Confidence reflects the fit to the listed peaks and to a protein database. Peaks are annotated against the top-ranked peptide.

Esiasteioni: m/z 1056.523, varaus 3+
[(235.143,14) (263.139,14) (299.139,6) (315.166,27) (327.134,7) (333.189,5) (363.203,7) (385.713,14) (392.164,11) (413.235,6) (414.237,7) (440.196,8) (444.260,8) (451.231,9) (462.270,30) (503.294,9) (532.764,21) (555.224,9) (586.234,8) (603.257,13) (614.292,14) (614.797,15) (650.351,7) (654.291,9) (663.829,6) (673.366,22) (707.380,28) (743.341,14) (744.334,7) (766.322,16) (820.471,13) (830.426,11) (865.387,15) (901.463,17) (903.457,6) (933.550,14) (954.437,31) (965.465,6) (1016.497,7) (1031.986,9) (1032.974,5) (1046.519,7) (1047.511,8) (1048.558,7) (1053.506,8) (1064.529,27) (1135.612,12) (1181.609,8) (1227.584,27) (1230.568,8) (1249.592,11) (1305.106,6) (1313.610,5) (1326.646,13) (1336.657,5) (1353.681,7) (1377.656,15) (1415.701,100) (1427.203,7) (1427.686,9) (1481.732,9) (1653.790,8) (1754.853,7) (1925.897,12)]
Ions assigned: {"y3 +ASR": 333.189, "y5 +AV": 503.294, "y6 +F": 650.351, "y7 +G": 707.380, "y8 +L": 820.471, "y9 +L": 933.550, "y11 +SD": 1135.612, "y12 +W[+31.9898]": 1353.681, "y13 +Q": 1481.732, "y15 +GD": 1653.790, "y16 +T": 1754.853, "y18 +GN": 1925.897, "y19 2+ +H": 1031.986, "y24 2+": 1313.610, "y25 2+ +K": 1377.656, "y26 2+ +V": 1427.203, "b3 +SQV": 315.166, "b4 +V": 414.237, "y12-NH3": 1336.657, "y18-H2O 2+": 954.437, "y24-NH3 2+": 1305.106}
Peptide call: SQVVKEGYTIHGNTGDQW[+31.9898]SDLLGFAVASR
Estimated probability: 0.90
Alternative assignments: none
Molecular formula: C138H211N39O47
Monoisotopic mass: 3166.5320 Da
Explained intensity: 29%
Bond coverage: 16 of 28
Measured neutral mass: 3166.547 Da

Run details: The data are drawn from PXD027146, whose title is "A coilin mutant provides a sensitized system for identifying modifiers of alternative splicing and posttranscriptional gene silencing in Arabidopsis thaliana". The sample was obtained from Arabidopsis thaliana. Sample details: strain: Col-0; material: seedlings; time: 2 weeks old. The digesting enzyme was trypsin. Instrument: Q Exactive, HCD.